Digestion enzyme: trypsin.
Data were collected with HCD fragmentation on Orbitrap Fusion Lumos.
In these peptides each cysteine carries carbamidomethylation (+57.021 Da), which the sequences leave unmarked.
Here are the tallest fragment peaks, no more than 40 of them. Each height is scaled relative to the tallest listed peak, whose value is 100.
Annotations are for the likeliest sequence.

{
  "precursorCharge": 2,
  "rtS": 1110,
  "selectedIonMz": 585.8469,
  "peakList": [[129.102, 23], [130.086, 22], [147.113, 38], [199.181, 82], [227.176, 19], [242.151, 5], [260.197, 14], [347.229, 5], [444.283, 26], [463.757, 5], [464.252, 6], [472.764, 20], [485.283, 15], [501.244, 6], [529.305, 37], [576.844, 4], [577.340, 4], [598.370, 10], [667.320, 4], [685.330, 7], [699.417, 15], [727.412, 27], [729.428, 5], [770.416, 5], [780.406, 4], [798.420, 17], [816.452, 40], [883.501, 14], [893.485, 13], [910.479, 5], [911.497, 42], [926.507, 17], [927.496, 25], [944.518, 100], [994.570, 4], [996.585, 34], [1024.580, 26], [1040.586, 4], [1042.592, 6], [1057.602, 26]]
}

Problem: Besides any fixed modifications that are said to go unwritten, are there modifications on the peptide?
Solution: No.

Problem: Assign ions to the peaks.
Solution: y1 (147.11), y2 (260.20), y3 (347.23), y4 (444.28), y6 (729.43), y7 (816.45), y8 (944.52), y8++ (472.76), y9 (1057.60), y9++ (529.31), b2 (227.18), b5 (598.37), b6 (727.41), b8 (911.50), b9 (1024.58), y1-H2O (129.10), y1-NH3 (130.09), y8-H2O (926.51), y8-NH3 (927.50), y8-H2O++ (463.76), y8-NH3++ (464.25), b8-H2O (893.49), a2 (199.18), a6 (699.42), a8 (883.50), a9 (996.59), precursor-H2O++ (576.84), int. IQ (242.15), int. IQSR (485.28), int. QSRE (501.24), precursor-H2O++ 13C (577.34)

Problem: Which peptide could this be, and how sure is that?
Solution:
1) IIQSREPSLK 0.99